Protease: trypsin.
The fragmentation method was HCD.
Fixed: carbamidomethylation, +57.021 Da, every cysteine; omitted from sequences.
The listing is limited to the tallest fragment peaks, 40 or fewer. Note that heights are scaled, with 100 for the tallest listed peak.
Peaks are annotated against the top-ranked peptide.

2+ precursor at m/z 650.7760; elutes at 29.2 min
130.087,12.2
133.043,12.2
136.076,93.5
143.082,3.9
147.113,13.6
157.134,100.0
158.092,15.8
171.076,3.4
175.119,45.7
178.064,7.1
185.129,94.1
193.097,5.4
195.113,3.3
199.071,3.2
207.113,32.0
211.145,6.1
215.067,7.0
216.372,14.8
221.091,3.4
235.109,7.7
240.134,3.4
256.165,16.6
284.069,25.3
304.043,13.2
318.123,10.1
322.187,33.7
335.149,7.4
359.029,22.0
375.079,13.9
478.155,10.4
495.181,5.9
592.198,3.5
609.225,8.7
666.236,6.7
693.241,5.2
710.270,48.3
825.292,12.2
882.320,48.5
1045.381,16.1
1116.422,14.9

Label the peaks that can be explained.
175.119 y1 +R | 335.149 y2 +C | 495.181 y3 +C | 609.225 y4 +N | 710.270 y5 +T | 825.292 y6 +D | 882.320 y7 +G | 1045.381 y8 +Y | 1116.422 y9 +A | 185.129 b2 +AL | 256.165 b3 +A | 158.092 y1-NH3 | 318.123 y2-NH3 | 478.155 y3-NH3 | 592.198 y4-NH3 | 693.241 y5-NH3 | 157.134 a2 | 193.097 internal YG-CO | 207.113 internal AY-CO | 221.091 internal YG | 235.109 internal AY | 133.043 C(cam) immonium | 136.076 Y immonium

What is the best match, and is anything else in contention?
ALAYGDTNCCR (prob. 0.99)

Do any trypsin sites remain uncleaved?
There are none.